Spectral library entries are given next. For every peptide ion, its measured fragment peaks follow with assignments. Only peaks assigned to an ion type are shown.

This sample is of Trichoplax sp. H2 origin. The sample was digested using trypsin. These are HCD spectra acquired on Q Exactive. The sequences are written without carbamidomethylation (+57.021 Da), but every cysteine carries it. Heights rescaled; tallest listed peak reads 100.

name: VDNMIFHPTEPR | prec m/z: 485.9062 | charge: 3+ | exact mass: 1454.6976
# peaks
ion at 70.066, 25 P immonium
ion at 72.081, 97 V immonium
ion at 74.061, 10 T immonium
ion at 84.045, 16 E-H2O immonium
ion at 86.097, 100 L/I immonium
ion at 87.056, 7 N immonium
ion at 88.040, 6 D immonium
ion at 102.055, 6 E immonium
ion at 104.053, 5 M immonium
ion at 110.071, 36 H immonium
ion at 120.081, 16 F immonium
ion at 171.113, 2 internal PT-CO
ion at 175.119, 18 y1
ion at 187.107, 10 a2
ion at 199.107, 4 internal PT
ion at 215.102, 7 b2
ion at 218.095, 2 internal NM-CO
ion at 230.077, 12 internal DN
ion at 246.089, 4 internal NM
ion at 255.143, 2 y2-NH3
ion at 272.171, 23 y2
ion at 285.134, 7 internal FH
ion at 359.174, 2 internal NMI
ion at 361.117, 2 internal DNM
ion at 401.212, 10 y3
ion at 599.314, 21 y5
ion at 736.373, 3 y6
Match confidence: 0.99

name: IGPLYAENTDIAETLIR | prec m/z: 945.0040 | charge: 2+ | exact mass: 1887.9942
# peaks
ion at 136.075, 30 Y immonium
ion at 175.118, 40 y1
ion at 240.171, 12 a3
ion at 268.165, 57 b3
ion at 353.254, 38 a4
ion at 374.208, 10 internal PLY
ion at 381.249, 9 b4
ion at 431.225, 7 internal GPLY
ion at 516.318, 37 a5
ion at 544.311, 8 b5
ion at 702.415, 17 y6
ion at 815.504, 16 y7
ion at 859.948, 18 y15²⁺
ion at 930.520, 31 y8
ion at 1031.572, 14 y9
ion at 1274.669, 55 y11
ion at 1345.693, 100 y12
ion at 1508.754, 63 y13
Match confidence: 0.99

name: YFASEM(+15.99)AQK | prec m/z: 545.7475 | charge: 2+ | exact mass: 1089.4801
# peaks
ion at 84.045, 1 E-H2O immonium
ion at 84.081, 24 K-NH3 immonium
ion at 101.071, 1 Q immonium
ion at 120.081, 41 F immonium
ion at 129.102, 30 y1-H2O
ion at 130.086, 3 y1-NH3
ion at 136.076, 100 Y immonium
ion at 147.113, 10 y1
ion at 189.086, 1 internal SE-CO
ion at 217.082, 3 internal SE
ion at 257.161, 2 y2-H2O
ion at 258.145, 2 y2-NH3
ion at 275.168, 1 y2
ion at 283.144, 73 a2
ion at 311.139, 11 b2
ion at 346.208, 3 y3
ion at 558.283, 2 y5-CH4SO
ion at 645.324, 3 y6-CH4SO
ion at 709.319, 10 y6
ion at 716.359, 19 y7-CH4SO
ion at 780.354, 20 y7
ion at 863.422, 2 y8-CH4SO
ion at 927.415, 3 y8
Match confidence: 0.99

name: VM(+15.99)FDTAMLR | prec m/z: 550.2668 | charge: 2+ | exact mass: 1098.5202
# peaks
ion at 86.097, 100 L/I immonium
ion at 104.053, 9 M immonium
ion at 120.081, 78 F immonium
ion at 175.119, 22 y1
ion at 183.112, 5 b2-CH4SO
ion at 247.109, 5 b2
ion at 288.203, 3 y2
ion at 591.326, 9 y5
ion at 706.358, 3 y6
ion at 853.417, 13 y7
Match confidence: 0.99